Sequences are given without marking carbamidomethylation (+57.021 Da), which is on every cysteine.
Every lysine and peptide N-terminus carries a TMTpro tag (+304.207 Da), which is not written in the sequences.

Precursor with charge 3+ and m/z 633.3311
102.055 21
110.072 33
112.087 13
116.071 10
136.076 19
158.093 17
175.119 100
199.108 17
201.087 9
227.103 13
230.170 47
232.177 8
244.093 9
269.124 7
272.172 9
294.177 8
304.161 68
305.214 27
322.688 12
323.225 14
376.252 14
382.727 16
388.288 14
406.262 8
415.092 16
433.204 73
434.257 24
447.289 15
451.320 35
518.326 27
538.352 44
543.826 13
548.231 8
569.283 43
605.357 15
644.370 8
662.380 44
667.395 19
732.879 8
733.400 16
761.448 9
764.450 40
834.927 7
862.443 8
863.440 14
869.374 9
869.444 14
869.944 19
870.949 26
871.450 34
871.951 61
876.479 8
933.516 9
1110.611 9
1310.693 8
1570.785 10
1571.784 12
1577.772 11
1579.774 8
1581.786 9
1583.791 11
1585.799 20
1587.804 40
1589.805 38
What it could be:
* EYKGYTDEER (confident, 99%)
Elemental formula: C71[13C]14H130N16[15N]4O28; Explained intensity: 31%
Peak annotations:
102.055 21 imm. E
110.072 33 unknown
112.087 13 imm. R-NH3
116.071 10 unknown
136.076 19 imm. Y
158.093 17 y1-NH3
175.119 100 y1
199.108 17 unknown
201.087 9 unknown
227.103 13 unknown
230.170 47 unknown
232.177 8 unknown
244.093 9 unknown
269.124 7 unknown
272.172 9 unknown
294.177 8 unknown
304.161 68 y2
305.214 27 cleaved tag
322.688 12 unknown
323.225 14 unknown
376.252 14 unknown
382.727 16 unknown
388.288 14 unknown
406.262 8 a1
415.092 16 unknown
433.204 73 y3
434.257 24 b1
447.289 15 unknown
451.320 35 unknown
518.326 27 unknown
538.352 44 unknown
543.826 13 b4^2
548.231 8 y4
569.283 43 unknown
605.357 15 unknown
644.370 8 unknown
662.380 44 unknown
667.395 19 unknown
732.879 8 unknown
733.400 16 b7^2
761.448 9 unknown
764.450 40 unknown
834.927 7 unknown
862.443 8 b9^2
863.440 14 unknown
869.374 9 y7
869.444 14 unknown
869.944 19 unknown
870.949 26 unknown
871.450 34 unknown
871.951 61 unknown
876.479 8 unknown
933.516 9 unknown
1110.611 9 unknown
1310.693 8 unknown
1570.785 10 unknown
1571.784 12 unknown
1577.772 11 unknown
1579.774 8 unknown
1581.786 9 unknown
1583.791 11 unknown
1585.799 20 unknown
1587.804 40 unknown
1589.805 38 unknown

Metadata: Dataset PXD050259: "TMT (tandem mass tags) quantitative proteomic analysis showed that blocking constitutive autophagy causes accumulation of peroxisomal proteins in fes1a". Derived from Arabidopsis thaliana. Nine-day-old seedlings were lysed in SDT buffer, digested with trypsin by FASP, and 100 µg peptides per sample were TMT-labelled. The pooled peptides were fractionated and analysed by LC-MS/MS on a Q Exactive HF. Conditions of this sample: material: seedlings; medium: MS solid medium. Protease for the digest: trypsin. Acquired on Q Exactive HF with HCD.